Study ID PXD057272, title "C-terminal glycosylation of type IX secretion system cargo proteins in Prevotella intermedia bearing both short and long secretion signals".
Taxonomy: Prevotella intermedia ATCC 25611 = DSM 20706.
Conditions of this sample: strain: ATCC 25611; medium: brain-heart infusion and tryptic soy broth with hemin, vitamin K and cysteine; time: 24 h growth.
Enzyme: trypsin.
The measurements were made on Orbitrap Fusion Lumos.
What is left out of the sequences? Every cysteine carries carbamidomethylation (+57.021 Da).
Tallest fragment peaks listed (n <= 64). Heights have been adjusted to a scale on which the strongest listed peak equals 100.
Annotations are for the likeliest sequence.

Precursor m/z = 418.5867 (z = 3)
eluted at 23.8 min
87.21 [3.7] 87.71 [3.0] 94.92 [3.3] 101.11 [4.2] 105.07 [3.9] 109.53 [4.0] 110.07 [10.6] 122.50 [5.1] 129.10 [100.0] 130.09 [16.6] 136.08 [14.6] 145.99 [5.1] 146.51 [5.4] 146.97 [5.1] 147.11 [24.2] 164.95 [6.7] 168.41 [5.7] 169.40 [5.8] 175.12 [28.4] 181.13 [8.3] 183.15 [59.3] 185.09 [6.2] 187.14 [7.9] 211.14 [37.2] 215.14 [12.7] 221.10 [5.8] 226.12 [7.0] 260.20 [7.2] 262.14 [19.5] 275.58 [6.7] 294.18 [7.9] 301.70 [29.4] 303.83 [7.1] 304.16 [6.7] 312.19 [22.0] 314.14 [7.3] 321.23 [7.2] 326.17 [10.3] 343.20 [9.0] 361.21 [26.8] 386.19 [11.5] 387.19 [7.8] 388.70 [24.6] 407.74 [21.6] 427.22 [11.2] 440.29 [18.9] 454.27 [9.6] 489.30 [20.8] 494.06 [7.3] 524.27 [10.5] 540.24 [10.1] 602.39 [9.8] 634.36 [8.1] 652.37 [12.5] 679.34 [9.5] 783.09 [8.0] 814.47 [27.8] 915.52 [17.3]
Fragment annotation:
  147.11 y1 +K
  262.14 y2 +D
  361.21 y3 +V
  489.30 y4 +K
  602.39 y5 +L
  301.70 y5 2+
  814.47 y7 +PD
  407.74 y7 2+
  915.52 y8 +T
  440.29 b4
  652.37 b6 +PD
  129.10 y1-H2O
  130.09 y1-NH3
  343.20 y3-H2O
  321.23 b3-H2O
  634.36 b6-H2O
  101.11 a1
  294.18 internal-PIT-H2O
  312.19 internal-PIT
  314.14 internal-TPD
  326.17 internal-PDL
  427.22 internal-ITPD
  454.27 internal-PDLK
  524.27 internal-PITPD
Best hit: KPITPDLKVDK - 99%
Modified residues: none
Chemical formula: C57H100N14O17
Calculated mass: 1252.7391 Da
Precursor mass error: -0.7 ppm
Share of listed intensity explained: 56%
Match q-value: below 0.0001
Species: Prevotella intermedia
Measured neutral mass: 1252.738 Da
Order not fixed by the main ion series: K1-I3, P5-D6